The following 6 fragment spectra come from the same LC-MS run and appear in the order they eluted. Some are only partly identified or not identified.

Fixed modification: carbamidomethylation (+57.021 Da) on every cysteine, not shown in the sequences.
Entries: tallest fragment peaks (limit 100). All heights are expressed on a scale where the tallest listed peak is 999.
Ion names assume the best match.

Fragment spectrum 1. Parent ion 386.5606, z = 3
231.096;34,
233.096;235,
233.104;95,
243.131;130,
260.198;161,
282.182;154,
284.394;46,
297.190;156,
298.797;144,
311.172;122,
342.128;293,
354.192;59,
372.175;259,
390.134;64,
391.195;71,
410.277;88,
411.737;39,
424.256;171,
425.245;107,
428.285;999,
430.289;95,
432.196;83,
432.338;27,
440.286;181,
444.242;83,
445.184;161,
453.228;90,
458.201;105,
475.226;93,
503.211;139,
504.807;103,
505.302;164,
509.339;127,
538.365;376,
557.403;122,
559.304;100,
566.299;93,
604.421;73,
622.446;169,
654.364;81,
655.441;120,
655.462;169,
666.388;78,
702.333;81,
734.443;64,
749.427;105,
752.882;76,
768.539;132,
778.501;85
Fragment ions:
* 260.20 = y2 +IK
* 428.29 = y4 +PA
* 655.44 = y6 +VK
* 768.54 = y7 +L
* 390.13 = b3 +MEE
* 503.21 = b4 +L
* 410.28 = y4-H2O
* 440.29 = y8-H2O^2
* 504.81 = y9-H2O^2
* 505.30 = y9-NH3^2
* 233.10 = a2
* 282.18 = internal-PAI
* 297.19 = internal-KPA
* 372.18 = internal-EEL
Putative peptide: MEELVKPAIK - 90%
Matched intensity: 43% | Organism: Flavobacterium johnsoniae

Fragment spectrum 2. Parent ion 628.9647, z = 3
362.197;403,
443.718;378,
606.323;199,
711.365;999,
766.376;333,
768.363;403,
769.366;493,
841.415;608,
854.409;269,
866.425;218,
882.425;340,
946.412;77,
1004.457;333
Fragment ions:
* 711.37 = y7
* 768.36 = b7
* 882.43 = b8 +N
Putative peptide: VSHVVMDNYEGSYSAVK - 60%

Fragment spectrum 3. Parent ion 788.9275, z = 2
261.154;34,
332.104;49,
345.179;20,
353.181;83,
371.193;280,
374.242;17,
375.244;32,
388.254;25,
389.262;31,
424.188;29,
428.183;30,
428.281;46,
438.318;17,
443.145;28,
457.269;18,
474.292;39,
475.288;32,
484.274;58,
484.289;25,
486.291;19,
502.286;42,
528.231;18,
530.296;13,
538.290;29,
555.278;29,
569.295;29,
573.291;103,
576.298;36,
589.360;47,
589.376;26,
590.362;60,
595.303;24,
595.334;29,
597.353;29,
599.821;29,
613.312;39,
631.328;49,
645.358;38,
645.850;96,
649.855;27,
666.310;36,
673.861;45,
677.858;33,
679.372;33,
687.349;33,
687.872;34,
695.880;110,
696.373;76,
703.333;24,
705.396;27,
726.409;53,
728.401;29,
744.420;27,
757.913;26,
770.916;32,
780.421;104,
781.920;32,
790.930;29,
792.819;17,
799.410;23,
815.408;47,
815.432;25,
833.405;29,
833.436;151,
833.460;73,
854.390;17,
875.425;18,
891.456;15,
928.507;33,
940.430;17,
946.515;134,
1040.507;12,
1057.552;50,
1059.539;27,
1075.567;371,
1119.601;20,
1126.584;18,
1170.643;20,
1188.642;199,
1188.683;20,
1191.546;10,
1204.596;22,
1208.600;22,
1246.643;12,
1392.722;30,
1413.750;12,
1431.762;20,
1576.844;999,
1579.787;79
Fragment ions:
* 261.15 = y2 +NK
* 374.24 = y3 +I
* 589.36 = y5 +SK
* 833.44 = y7 +ED
* 946.52 = y8 +I
* 1075.57 = y9 +E
* 538.29 = y9^2
* 1188.64 = y10 +I
* 645.36 = y11^2 +T
* 695.88 = y12^2 +T
* 502.29 = b5
* 631.33 = b6 +E
* 744.42 = b7 +I
* 815.43 = y7-H2O
* 928.51 = y8-H2O
* 1057.55 = y9-H2O
* 1170.64 = y10-H2O
* 687.35 = y12-NH3^2
* 371.19 = b4-H2O
* 484.27 = b5-H2O
* 613.31 = b6-H2O
* 726.41 = b7-H2O
* 649.86 = b12-H2O^2
* 474.29 = a5
* 780.42 = precursor-NH3^2
* 1576.84 = precursor
* 457.27 = internal-TIEI
Putative peptide: SVTTIEIEDSKINK - 99%
Matched intensity: 60% | Organism: Flavobacterium johnsoniae

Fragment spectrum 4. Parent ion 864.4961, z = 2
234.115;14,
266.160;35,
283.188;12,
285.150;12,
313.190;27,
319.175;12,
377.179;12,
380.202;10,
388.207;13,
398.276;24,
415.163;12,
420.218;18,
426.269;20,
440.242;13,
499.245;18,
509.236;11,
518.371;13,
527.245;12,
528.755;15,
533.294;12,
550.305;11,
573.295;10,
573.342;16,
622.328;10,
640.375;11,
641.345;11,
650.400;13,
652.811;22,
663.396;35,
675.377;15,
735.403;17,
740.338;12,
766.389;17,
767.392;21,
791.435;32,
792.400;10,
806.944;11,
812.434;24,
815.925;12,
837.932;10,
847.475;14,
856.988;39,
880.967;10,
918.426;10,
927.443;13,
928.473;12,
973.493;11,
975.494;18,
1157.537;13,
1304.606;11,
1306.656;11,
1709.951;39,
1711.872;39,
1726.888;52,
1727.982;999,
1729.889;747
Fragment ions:
* 533.29 = y9^2
* 266.16 = b2 +HK
* 380.20 = b3 +N
* 550.31 = b5 +LG
* 663.40 = b6 +L
* 791.44 = b14^2
Putative peptide: HKNLGLNTTVNYILK - 90%
Matched intensity: 5% | Organism: Flavobacterium johnsoniae
Likely co-fragmented peptide: VVNLFTEDHAALTGSR (2+, m/z 865.45): y4 420.22, b4 426.27, y7 675.38, y8 812.43

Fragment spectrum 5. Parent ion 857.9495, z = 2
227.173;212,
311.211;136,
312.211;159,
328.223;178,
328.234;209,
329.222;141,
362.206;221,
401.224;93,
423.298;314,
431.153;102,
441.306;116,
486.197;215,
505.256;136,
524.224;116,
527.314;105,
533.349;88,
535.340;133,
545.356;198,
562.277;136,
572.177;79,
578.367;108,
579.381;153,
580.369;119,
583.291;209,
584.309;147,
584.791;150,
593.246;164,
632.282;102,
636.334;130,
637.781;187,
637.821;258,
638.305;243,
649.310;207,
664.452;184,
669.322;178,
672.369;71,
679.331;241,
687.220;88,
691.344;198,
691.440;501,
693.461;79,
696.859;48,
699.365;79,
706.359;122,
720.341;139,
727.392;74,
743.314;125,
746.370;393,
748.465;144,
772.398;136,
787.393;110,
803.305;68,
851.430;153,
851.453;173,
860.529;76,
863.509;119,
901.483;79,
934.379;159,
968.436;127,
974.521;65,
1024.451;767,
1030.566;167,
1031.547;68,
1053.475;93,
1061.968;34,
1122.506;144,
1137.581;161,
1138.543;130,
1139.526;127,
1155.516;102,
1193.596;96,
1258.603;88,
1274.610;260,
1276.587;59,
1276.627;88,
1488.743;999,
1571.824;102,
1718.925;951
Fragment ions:
* 636.33 = y6
* 1024.45 = y10
* 1274.61 = y12 +HL
* 1488.74 = y14 +TI
* 227.17 = b2 +II
* 328.22 = b3 +T
* 441.31 = b4 +I
* 578.37 = b5 +H
* 691.44 = b6 +L
* 748.47 = b7 +G
* 423.30 = b4-H2O
* 691.34 = b13-NH3^2
Putative peptide: IITIHLGNGCSMTAVK - 90%
Matched intensity: 29% | Organism: Flavobacterium johnsoniae

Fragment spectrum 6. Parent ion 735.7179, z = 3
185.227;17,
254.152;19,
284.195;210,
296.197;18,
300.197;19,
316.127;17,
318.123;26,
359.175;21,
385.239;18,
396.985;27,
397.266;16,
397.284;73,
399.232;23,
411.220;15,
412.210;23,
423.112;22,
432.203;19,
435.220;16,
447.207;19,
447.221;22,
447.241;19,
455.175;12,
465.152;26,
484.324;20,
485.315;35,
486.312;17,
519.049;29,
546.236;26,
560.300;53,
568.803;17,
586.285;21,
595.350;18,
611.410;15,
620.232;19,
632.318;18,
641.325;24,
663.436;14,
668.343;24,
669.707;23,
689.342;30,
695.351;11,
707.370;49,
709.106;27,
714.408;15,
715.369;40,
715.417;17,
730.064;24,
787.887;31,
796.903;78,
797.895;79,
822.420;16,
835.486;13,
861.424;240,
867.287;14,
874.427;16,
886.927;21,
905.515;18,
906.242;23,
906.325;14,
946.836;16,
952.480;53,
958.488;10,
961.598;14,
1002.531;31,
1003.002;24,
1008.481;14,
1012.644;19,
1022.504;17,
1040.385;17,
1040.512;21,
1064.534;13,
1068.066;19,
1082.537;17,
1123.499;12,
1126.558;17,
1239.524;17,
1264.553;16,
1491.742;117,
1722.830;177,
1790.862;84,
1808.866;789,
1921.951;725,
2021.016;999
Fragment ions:
* 447.22 = y4
* 560.30 = y5 +L
* 707.37 = y6 +F
* 1064.53 = y9 +NDK
* 632.32 = y11^2 +QA
* 1491.74 = y13 +LD
* 796.90 = y14^2 +T
* 861.42 = y15^2 +E
* 1808.87 = y16 +S
* 1921.95 = y17 +L
* 641.33 = y17^3
* 2021.02 = y18 +V
* 284.20 = b3 +AIV
* 397.28 = b4 +L
* 714.41 = b7 +SET
* 787.89 = y14-H2O^2
* 1790.86 = y16-H2O
* 952.48 = y17-H2O^2
* 595.35 = b6-H2O
Putative peptide: AIVLSETLDQANDKFLANDK - 99%
Matched intensity: 71% | Organism: Flavobacterium johnsoniae

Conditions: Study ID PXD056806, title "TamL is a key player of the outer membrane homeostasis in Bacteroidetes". The sample was obtained from Flavobacterium johnsoniae. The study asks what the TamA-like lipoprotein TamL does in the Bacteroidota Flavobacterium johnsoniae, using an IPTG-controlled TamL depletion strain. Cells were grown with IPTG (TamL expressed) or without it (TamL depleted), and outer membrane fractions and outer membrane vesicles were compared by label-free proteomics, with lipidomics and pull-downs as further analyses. Sample details: medium: CYE medium. Digestion enzyme: trypsin. The instrument in this experiment was timsTOF Pro.